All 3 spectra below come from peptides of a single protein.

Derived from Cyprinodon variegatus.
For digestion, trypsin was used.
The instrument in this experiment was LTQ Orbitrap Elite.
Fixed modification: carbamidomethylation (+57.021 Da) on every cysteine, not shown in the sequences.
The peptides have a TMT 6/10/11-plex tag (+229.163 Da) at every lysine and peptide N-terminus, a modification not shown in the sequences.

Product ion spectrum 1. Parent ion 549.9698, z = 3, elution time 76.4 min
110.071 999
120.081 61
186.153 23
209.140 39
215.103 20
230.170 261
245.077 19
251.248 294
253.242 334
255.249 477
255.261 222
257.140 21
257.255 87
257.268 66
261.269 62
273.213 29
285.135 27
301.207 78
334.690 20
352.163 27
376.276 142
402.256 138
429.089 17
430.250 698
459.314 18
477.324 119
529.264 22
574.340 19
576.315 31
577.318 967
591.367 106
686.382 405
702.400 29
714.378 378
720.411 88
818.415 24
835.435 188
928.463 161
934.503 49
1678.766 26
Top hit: AEFHVDENTK (high, 90%)
Peak annotations: 110.07 (imm. H) | 120.08 (imm. F) | 215.10 (internal VD) | 230.17 (whole tag) | 245.08 (internal DE) | 257.14 (internal FH-CO) | 273.21 (a1+) | 285.14 (internal FH) | 301.21 (b1+) | 352.16 (internal HVD) | 376.28 (y1+) | 402.26 (a2+) | 430.25 (b2+) | 459.31 (y2-H2O+) | 477.32 (y2+) | 529.26 (b7++) | 574.34 (y3-NH3+) | 577.32 (b3+) | 591.37 (y3+) | 686.38 (a4+) | 702.40 (y4-H2O+) | 714.38 (b4+) | 720.41 (y4+) | 818.42 (y5-NH3+) | 835.44 (y5+) | 934.50 (y6+)

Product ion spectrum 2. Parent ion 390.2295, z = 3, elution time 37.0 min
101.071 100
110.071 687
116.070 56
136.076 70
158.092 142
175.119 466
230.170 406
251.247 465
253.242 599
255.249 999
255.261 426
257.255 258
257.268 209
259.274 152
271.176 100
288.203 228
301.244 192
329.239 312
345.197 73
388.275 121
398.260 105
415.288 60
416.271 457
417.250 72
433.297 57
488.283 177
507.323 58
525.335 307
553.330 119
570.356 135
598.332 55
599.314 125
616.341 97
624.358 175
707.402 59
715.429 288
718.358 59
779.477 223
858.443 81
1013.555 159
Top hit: VSHQAELR (high, 90%)
Peak annotations: 101.07 (imm. Q) | 110.07 (imm. H) | 158.09 (y1-NH3+) | 175.12 (y1+) | 230.17 (whole tag) | 271.18 (y2-NH3+) | 288.20 (y2+) | 301.24 (a1+) | 329.24 (b1+) | 388.28 (a2+) | 398.26 (b2-H2O+) | 416.27 (b2+) | 417.25 (y3+) | 488.28 (y4+) | 525.34 (a3+) | 553.33 (b3+) | 598.33 (y5-H2O+) | 599.31 (y5-NH3+) | 616.34 (y5+)

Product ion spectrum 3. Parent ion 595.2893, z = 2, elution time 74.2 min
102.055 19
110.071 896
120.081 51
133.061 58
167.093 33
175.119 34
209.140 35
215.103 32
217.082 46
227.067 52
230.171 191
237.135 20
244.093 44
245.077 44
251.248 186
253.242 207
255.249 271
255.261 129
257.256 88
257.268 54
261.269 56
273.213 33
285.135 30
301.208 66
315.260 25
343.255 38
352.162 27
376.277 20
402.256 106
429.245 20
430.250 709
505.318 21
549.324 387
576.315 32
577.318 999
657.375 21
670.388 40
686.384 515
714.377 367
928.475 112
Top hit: AEFHVDEN (very high, 98%)
Peak annotations: 102.06 (imm. E) | 110.07 (imm. H) | 120.08 (imm. F) | 133.06 (y1+) | 209.14 (internal HV-CO) | 215.10 (internal VD) | 230.17 (whole tag) | 237.14 (internal HV) | 244.09 (y2-H2O+) | 245.08 (y2-NH3+) | 273.21 (a1+) | 285.14 (internal FH) | 301.21 (b1+) | 352.16 (internal HVD) | 402.26 (a2+) | 430.25 (b2+) | 549.32 (a3+) | 577.32 (b3+) | 686.38 (a4+) | 714.38 (b4+) | 928.48 (b6+)

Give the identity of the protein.
Serpin domain-containing protein (A0A3Q2DLZ7).

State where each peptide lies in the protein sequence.
AEFHVDEN (218-225), AEFHVDENTK (218-227), VSHQAELR (344-351).

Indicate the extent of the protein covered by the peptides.
4% coverage, from 18 of 406 residues.